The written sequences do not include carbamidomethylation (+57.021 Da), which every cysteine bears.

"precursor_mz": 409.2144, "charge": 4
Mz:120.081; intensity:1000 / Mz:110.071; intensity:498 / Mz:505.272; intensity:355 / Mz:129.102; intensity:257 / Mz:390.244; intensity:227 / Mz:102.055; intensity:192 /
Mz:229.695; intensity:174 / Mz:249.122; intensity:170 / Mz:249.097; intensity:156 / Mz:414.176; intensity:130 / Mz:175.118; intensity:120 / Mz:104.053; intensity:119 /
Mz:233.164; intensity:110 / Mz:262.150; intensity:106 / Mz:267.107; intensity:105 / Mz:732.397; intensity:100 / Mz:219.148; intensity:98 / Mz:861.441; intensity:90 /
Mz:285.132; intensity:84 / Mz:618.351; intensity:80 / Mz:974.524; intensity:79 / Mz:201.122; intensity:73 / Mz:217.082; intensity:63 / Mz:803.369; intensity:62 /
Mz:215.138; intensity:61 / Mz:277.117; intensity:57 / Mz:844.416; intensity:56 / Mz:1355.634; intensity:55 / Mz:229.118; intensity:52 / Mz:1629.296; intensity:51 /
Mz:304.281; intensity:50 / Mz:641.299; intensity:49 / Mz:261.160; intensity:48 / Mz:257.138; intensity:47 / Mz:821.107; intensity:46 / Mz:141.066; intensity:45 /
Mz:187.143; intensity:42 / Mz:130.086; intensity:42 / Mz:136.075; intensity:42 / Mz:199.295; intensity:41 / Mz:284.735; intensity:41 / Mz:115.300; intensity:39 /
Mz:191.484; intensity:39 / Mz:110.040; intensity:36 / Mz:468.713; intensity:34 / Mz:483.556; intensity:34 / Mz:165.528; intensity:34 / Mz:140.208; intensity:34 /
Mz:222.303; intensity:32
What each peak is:
- 102.055: imm E
- 110.071: imm H
- 120.081: imm F
- 175.118: y1+
- 201.122: internal LD-CO
- 219.148: a2+
- 229.118: internal LD
- 233.164: internal FL-CO
- 249.097: internal EH-H2O
- 249.122: internal FE-CO
- 257.138: internal HF-CO
- 261.160: internal FL
- 262.150: y2+
- 267.107: internal EH
- 277.117: internal FE
- 285.132: internal HF
- 390.244: y3+
- 414.176: internal FEH
- 505.272: y4+
- 618.351: y5+
- 732.397: y6+
- 844.416: y7-NH3+
- 861.441: y7+
- 974.524: y8+
Top candidate: VFEHFLENLDKSR 99%
Formula: C74H112N20O22 | Matched intensity: 73% | Protein match: DNA primase small subunit (PRIM1, P49642) | Order taken from the database: V1-F5

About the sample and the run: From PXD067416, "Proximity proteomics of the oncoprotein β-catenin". The analysed material came from Homo sapiens. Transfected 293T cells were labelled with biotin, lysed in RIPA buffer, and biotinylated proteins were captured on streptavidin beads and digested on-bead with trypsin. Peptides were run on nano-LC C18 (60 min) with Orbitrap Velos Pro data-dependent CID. The sample: strain: HEK293T; material: cells, streptavidin pull-down of biotinylated proteins; treatment: biotin; dose: 500 µM biotin; time: 3 h biotin labelling; medium: DMEM with 10% fetal bovine serum. Digested with trypsin. These are HCD spectra acquired on LTQ Orbitrap Velos.